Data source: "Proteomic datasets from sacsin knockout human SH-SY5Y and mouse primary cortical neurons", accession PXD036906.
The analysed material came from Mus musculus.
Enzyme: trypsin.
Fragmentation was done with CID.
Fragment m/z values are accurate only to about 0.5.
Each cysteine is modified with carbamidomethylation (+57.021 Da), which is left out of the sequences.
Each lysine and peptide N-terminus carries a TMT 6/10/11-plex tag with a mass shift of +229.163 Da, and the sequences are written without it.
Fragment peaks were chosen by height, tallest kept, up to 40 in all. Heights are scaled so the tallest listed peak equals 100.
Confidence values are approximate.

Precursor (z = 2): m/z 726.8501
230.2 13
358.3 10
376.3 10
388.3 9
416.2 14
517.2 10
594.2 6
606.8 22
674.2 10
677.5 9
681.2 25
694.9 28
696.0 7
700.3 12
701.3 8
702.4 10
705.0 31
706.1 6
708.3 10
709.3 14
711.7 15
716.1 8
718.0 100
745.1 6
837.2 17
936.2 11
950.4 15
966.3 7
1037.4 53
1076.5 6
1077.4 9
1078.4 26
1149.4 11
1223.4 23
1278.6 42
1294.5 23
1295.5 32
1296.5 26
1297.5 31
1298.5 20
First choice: WTCCLQAER
Chance of being right: 0.99
Error: +0.3 ppm
Explained intensity: 42%
Neutral mass: 1451.686 Da
Annotated peaks:
230.2 13 ?
358.3 10 ?
376.3 10 ?
388.3 9 a1
416.2 14 b1
517.2 10 b2
594.2 6 ?
606.8 22 ?
674.2 10 ?
677.5 9 b3
681.2 25 ?
694.9 28 ?
696.0 7 ?
700.3 12 ?
701.3 8 ?
702.4 10 ?
705.0 31 ?
706.1 6 ?
708.3 10 ?
709.3 14 ?
711.7 15 ?
716.1 8 ?
718.0 100 parent-H2O^2
745.1 6 ?
837.2 17 b4
936.2 11 y7
950.4 15 b5
966.3 7 ?
1037.4 53 y8
1076.5 6 ?
1077.4 9 ?
1078.4 26 b6
1149.4 11 b7
1223.4 23 ?
1278.6 42 b8
1294.5 23 ?
1295.5 32 ?
1296.5 26 ?
1297.5 31 ?
1298.5 20 ?